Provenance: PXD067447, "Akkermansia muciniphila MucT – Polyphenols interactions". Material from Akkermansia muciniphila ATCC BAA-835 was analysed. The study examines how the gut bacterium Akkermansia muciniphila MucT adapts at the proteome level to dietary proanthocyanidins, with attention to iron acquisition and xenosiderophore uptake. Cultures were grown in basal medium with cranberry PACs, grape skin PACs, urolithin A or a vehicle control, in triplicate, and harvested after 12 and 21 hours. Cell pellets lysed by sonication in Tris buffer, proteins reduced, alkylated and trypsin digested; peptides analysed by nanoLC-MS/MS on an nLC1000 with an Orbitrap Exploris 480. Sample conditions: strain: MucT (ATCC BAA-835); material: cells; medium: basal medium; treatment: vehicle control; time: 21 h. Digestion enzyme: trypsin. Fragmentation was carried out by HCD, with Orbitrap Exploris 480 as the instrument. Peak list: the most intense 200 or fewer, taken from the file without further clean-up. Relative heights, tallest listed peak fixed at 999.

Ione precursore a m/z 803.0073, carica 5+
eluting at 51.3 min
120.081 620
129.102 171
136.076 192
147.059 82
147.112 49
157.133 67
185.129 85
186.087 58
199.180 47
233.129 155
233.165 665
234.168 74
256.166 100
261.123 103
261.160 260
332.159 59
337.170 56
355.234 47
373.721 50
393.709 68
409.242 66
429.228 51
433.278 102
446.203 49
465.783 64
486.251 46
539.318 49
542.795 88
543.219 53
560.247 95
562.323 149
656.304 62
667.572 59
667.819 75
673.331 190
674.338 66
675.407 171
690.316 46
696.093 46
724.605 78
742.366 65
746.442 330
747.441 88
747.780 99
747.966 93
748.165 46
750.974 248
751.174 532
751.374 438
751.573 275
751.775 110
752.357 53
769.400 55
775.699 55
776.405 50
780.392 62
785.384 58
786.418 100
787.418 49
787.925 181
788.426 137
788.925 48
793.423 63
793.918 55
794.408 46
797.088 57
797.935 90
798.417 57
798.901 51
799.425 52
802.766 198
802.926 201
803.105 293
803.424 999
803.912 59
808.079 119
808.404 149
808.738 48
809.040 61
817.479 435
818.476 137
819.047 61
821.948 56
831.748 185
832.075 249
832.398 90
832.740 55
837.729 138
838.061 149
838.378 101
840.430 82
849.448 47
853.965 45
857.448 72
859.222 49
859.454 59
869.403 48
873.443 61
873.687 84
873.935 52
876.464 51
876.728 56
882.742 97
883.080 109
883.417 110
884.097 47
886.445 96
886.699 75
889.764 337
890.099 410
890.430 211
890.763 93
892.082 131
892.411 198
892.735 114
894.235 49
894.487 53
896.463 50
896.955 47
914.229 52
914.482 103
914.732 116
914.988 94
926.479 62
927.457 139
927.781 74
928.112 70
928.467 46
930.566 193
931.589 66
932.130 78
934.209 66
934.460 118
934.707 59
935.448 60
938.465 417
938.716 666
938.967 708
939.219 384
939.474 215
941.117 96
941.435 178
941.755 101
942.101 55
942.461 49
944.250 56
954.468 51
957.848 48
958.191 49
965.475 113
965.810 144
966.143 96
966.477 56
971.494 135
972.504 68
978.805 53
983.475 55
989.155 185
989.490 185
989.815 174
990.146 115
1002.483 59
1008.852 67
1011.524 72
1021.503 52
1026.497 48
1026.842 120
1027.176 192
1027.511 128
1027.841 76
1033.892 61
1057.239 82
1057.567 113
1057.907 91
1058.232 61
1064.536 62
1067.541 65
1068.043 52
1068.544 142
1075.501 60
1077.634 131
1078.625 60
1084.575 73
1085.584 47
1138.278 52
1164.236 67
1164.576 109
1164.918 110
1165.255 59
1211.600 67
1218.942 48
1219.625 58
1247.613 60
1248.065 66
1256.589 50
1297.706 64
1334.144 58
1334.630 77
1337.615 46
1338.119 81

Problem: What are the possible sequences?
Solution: LFPYANNLLANLC[+71.0371]AGSKEHEQEAEGYFLAALESAKK
Match probability: 85%
Other candidates: none

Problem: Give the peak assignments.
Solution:
y1+: 147.112
y4+: 433.278
y5+: 562.323
y6+: 675.407
y7+: 746.442
y7++: 373.721
y8+: 817.479
y8++: 409.242
y9+: 930.566
y9++: 465.783
y10+: 1077.634
y10++: 539.318
y12+: 1297.706
y22++: 1211.600
y22+++: 808.079
y23+++: 831.748
y24++: 1334.144
y24+++: 889.764
y25+++: 927.457
y26+++: 965.475
y27+++: 989.155
y28+++: 1026.842
y32+++: 1164.236
y34^5: 750.974
y35^5: 780.392
b2+: 261.160
b19++: 1064.536
b26+++: 978.805
y1-H2O+: 129.102
y18-NH3++: 1002.483
a2+: 233.165
int LAA: 256.166
int PYA: 332.159
int PYAN: 446.203
int PYANN: 560.247
int PYANNL: 673.331
F immonium: 120.081
Y immonium: 136.076
a2+ M+1: 234.168
int PYANNL M+1: 674.338
y7+ M+1: 747.441
y34^5 M+1: 751.174
y34^5 M+2: 751.374
y34^5 M+3: 751.573
y8+ M+1: 818.476
y24+++ M+1: 890.099
y24+++ M+2: 890.430
y24+++ M+3: 890.763
y26+++ M+1: 965.810
y26+++ M+2: 966.143
y26+++ M+3: 966.477
y27+++ M+1: 989.490
y28+++ M+1: 1027.176
y28+++ M+2: 1027.511
y28+++ M+3: 1027.841
y32+++ M+1: 1164.576
y32+++ M+2: 1164.918
y32+++ M+3: 1165.255